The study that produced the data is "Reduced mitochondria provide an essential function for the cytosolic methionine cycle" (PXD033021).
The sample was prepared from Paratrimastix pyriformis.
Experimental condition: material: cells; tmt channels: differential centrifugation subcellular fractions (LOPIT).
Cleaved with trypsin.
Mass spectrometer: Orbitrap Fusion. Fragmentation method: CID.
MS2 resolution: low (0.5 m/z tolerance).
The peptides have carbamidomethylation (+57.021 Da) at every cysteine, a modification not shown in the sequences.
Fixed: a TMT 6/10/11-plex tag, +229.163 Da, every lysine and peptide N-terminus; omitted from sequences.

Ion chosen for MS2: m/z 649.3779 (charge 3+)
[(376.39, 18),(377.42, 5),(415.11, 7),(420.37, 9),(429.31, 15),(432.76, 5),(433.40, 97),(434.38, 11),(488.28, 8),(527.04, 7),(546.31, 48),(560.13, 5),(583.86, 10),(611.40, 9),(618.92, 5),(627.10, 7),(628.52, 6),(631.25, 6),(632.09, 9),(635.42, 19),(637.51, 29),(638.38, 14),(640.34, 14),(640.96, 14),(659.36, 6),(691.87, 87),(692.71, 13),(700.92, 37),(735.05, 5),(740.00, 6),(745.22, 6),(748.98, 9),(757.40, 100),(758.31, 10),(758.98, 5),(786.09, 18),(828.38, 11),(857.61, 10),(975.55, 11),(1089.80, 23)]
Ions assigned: y1 +K (376.39) | y2 +G (433.40) | y3 +I (546.31) | y4 +L (659.36) | y6 +PT (857.61) | y6++ (429.31) | y8++ +FN (560.13) | b5 (828.38) | b6 +F (975.55) | b6++ (488.28) | b7 +N (1089.80) | b10++ +PTL (700.92) | b11++ +I (757.40) | b12++ +G (786.09) | y6-H2O++ (420.37) | b9-H2O++ (635.42) | b10-H2O++ (691.87) | y1 iso1 (377.42) | y2 iso1 (434.38)
Candidates, best first:
1. CPEVLFNPTLIGK	0.99
Modified residues: only the fixed ones; Molecular formula: C84[13C]8H150N18[15N]2O23S; Theoretical neutral mass: 1945.1113 Da; Mass error: +0.3 ppm; Backbone bonds with an ion: 7 of 12; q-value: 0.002; Organism: Paratrimastix pyriformis; Precursor neutral mass: 1945.112 Da